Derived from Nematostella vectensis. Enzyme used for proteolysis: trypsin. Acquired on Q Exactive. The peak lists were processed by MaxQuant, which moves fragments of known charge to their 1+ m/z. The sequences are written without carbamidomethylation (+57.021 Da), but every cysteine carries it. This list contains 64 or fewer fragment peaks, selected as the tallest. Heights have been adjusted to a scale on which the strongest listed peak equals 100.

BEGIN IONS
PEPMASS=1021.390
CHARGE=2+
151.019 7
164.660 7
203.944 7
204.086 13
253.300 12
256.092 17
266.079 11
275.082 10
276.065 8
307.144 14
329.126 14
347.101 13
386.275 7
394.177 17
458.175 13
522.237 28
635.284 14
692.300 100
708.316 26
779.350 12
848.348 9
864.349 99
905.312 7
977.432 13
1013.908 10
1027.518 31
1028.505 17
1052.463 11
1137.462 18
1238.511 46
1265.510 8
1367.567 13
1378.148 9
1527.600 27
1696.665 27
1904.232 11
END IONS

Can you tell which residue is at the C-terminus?
K (lysine).

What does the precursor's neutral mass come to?
2040.765 Da, found by subtracting 1.00728 from the m/z and multiplying the difference by 2.

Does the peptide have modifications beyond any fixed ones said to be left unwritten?
No.

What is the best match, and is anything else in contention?
ACDPACETCIGDGPGSCSK
Confidence: firm, 99%

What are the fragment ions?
{"internal-CD": 276.065, "internal-PAC": 329.126, "b3": 347.101, "y3": 394.177, "y6": 635.284, "y7": 692.300, "y16 2+": 848.348, "y9": 864.349, "b8": 905.312, "y10": 977.432, "y11": 1137.462, "y12": 1238.511, "y13": 1367.567, "y14": 1527.600}

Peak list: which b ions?
b3 and b8.